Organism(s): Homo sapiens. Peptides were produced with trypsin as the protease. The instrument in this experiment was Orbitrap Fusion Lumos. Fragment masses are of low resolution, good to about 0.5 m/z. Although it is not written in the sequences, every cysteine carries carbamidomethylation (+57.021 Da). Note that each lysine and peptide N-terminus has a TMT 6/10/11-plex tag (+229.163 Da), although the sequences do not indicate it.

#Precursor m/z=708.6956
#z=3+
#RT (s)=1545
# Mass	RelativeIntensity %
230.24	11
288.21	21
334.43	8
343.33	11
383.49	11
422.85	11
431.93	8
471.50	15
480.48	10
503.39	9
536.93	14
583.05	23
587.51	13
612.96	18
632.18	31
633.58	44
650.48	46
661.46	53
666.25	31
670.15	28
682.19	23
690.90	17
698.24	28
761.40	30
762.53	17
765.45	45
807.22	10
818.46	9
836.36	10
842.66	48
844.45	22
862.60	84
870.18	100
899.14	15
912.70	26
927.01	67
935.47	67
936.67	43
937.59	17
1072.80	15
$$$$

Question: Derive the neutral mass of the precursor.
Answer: 2123.065 Da, from (m/z − 1.00728) × 3.

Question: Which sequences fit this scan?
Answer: LCEETPITSVPRGS[+79.9663]LR
Assignment confidence: fairly high
Alternatives: LCEETPITS[+79.9663]VPRGSLR (very low)
The doubt is over which residue is modified.

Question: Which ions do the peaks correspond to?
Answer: 288.21 is y2, 334.43 is y6-H3PO4^2+, 343.33 is b1, 383.49 is y6^2+ or y10-H2O^3+, 431.93 is b5^2+, 480.48 is b6^2+, 503.39 is b2, 536.93 is b7^2+, 583.05 is y11-H3PO4^2+ or y10^2+, 587.51 is b8^2+, 632.18 is y11^2+ or b3, 633.58 is y12-H3PO4^2+, 682.19 is y12^2+, 698.24 is y13-H3PO4^2+, 761.40 is b4, 762.53 is b4 M+1, 765.45 is y6, 807.22 is b12^2+, 842.66 is y15-H3PO4^2+, 844.45 is b5-H2O, 862.60 is b5, 870.18 is b14-H3PO4^2+, 1072.80 is b7

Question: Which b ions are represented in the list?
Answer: b1, b2, b4, b5, b6, b7, b8 and b12.

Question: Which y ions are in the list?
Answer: y2, y6 and y12.